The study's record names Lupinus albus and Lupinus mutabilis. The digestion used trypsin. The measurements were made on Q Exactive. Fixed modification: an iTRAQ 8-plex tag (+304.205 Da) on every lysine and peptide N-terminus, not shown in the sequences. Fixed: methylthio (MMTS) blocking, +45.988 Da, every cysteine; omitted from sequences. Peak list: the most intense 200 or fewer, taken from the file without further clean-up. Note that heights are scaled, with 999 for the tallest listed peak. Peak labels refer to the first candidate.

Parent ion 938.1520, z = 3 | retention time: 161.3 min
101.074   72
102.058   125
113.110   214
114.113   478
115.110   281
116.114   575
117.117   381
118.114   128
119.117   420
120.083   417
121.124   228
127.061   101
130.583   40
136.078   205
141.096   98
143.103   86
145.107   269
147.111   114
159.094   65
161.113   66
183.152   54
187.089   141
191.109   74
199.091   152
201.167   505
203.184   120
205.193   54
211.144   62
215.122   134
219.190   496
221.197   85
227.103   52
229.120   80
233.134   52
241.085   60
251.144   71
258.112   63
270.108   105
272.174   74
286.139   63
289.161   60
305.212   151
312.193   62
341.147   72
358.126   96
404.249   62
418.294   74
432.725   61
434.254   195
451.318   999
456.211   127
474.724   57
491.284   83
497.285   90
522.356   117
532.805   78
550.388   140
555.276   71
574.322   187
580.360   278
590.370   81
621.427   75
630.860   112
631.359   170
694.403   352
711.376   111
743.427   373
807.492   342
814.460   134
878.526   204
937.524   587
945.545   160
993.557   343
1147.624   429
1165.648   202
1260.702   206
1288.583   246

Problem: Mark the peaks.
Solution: 451.318: y_1; 580.360: y_2; 743.427: y_3; 814.460: y_4; 1288.583: y_8; 434.254: b_1; 694.403: b_3; 807.492: b_4; 878.526: b_5; 993.557: b_6; 1165.648: b_8; 1147.624: b_8-H2O; 1260.702: b_9-H2O; 136.078: Imm-Y; 305.212: cleaved tag; 113.110: reporter; 114.113: reporter; 115.110: reporter; 116.114: reporter; 117.117: reporter; 118.114: reporter; 119.117: reporter

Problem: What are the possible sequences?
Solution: ELFLADATLFVDDDEAYEK
Assignment confidence: very strong

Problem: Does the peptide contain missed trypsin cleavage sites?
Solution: There are none.

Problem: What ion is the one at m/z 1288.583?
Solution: The ion y_8 accounts for m/z 1288.583: the last 8 residues (DDDEAYEK), charge 1+.

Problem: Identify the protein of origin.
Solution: C3H1-type domain-containing protein (LLUT_LOCUS18039, A0AAV1X6Z0, Lupinus luteus), residues 271 to 289.